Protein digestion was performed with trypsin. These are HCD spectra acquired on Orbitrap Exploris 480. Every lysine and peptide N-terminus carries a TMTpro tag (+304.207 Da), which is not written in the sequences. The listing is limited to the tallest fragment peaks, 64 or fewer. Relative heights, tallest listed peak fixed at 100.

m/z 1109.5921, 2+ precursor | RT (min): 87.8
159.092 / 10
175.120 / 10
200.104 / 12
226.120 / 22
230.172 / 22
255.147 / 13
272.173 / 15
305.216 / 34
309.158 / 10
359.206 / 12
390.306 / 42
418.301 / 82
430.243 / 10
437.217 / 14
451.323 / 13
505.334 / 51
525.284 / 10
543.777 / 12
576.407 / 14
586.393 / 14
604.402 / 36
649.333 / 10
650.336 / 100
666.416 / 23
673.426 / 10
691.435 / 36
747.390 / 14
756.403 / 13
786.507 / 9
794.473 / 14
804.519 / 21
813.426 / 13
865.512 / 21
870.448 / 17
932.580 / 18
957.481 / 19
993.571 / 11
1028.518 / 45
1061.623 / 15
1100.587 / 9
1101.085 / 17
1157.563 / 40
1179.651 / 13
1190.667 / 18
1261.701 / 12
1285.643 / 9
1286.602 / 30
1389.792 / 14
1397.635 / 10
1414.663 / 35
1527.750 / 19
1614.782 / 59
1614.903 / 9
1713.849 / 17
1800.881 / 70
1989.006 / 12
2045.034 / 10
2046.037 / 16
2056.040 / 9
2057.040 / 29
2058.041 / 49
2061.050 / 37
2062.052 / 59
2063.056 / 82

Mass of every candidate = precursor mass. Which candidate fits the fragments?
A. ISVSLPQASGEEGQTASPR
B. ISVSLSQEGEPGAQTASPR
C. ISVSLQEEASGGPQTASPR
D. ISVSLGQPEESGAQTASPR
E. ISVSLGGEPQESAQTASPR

Option C.

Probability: 0.99
Peak assignments:
  175.120 y1
  226.120 int PQ
  255.147 y2-17
  272.173 y2
  305.216 whole tag
  359.206 y3
  390.306 a1
  418.301 b1
  430.243 y4
  505.334 b2
  576.407 a3
  586.393 b3-18
  604.402 b3
  673.426 b4-18
  691.435 b4
  756.403 y7
  786.507 b5-18
  804.519 b5
  813.426 y8
  870.448 y9
  932.580 b6
  957.481 y10
  1028.518 y11
  1061.623 b7
  1100.587 p-18^2
  1101.085 p-17^2
  1157.563 y12
  1190.667 b8
  1261.701 b9
  1286.602 y13
  1397.635 y14-17
  1414.663 y14
  1527.750 y15
  1614.782 y16
  1713.849 y17
  1800.881 y18